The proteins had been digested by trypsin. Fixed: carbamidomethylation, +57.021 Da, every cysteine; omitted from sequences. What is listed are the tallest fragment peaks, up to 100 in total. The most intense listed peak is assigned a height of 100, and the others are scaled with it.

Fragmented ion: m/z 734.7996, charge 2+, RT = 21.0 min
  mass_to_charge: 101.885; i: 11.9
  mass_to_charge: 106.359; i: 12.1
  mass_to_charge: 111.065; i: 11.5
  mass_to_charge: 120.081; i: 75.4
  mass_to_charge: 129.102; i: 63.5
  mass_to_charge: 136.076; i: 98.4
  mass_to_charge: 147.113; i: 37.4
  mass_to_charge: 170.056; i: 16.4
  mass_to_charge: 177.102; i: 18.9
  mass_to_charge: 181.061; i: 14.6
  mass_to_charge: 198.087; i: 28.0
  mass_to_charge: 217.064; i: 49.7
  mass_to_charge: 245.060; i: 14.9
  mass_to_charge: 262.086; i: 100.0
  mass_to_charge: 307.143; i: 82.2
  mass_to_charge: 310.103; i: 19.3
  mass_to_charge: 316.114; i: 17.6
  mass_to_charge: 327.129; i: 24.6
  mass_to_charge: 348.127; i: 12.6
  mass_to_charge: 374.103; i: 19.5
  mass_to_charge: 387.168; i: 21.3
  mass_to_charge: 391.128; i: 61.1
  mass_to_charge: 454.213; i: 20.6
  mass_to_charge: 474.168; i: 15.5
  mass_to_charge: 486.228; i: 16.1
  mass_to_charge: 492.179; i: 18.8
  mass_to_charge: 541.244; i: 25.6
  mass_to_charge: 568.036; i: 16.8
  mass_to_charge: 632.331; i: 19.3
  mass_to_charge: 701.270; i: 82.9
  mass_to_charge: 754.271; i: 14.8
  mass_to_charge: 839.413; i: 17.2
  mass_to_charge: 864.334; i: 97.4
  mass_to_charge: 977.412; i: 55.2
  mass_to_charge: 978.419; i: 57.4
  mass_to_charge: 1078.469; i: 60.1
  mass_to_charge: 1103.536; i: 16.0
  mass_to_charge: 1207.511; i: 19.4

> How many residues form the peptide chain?
The peptide has 11 residues.

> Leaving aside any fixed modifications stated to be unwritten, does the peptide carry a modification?
Yes. Modification entry: oxidation on M1.

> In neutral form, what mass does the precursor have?
Taking the proton mass 1.00728 off the m/z and then multiplying by 2 gives 1467.585 Da.

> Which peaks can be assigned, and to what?
147.113 y1, 307.143 y2, 454.213 y3, 541.244 y4, 701.270 y5, 864.334 y6, 977.412 y7, 1078.469 y8, 1207.511 y9, 262.086 b2, 391.128 b3, 492.179 b4, 129.102 y1-H2O, 198.087 b2-CH4SO, 245.060 b2-NH3, 327.129 b3-CH4SO, 374.103 b3-NH3, 474.168 b4-H2O, 120.081 imm(F), 136.076 imm(Y), 978.419 y7 isotope

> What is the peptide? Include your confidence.
M(ox)NETLYCSFCK
Probability: 99%

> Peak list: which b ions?
b2, b3 and b4.

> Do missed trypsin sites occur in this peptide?
Zero missed sites.

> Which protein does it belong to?
ATP-dependent Clp protease ATP-binding subunit ClpX (clpX, O25926, Helicobacter pylori), residues 1 to 11.